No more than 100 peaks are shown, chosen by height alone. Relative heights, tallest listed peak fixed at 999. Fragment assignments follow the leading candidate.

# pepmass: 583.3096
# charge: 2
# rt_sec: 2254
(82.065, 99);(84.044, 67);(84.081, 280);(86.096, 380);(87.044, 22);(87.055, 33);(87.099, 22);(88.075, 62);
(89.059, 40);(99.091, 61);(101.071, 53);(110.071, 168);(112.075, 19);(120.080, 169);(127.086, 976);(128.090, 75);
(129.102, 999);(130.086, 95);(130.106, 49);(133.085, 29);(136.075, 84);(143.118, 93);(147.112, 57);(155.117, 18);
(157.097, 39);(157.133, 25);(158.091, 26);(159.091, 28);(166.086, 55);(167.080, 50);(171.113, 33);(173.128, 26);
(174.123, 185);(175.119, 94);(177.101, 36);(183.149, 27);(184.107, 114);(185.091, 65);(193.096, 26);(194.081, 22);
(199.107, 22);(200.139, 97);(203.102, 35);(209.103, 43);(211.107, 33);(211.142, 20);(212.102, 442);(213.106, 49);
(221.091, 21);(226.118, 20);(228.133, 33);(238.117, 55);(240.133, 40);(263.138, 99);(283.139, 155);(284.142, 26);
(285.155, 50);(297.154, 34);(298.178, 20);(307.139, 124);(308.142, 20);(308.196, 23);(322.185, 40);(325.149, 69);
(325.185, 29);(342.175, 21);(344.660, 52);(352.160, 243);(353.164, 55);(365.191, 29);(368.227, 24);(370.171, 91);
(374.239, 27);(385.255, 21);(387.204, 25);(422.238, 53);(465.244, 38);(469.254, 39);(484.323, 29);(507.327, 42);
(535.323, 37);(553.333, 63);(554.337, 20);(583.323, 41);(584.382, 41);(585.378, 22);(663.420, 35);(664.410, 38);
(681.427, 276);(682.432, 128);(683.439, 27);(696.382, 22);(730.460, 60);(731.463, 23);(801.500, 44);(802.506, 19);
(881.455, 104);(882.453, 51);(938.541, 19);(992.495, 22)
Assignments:
a1	129.102
imm(L/I)	86.096
imm(F)	120.080
y7	881.455
y1	175.119
b3-17	325.149
imm(Q-17)	84.044
imm(Q)	101.071
y7 isotope	882.453
b2	285.155
a1 isotope	130.106
y2	322.185
y3	469.254
b1	157.097
imm(N)	87.055
y1-17	158.091
y5	696.382
y8-17	992.495
imm(L/I) isotope	87.099
b3	342.175
Rank 1: [Carbamidomethyl]-VQGQNLFFR
Confidence in the match: 0.70

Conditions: Sample details: genotype: wild type. Proteins were cut into peptides with trypsin. The fragmentation method was HCD.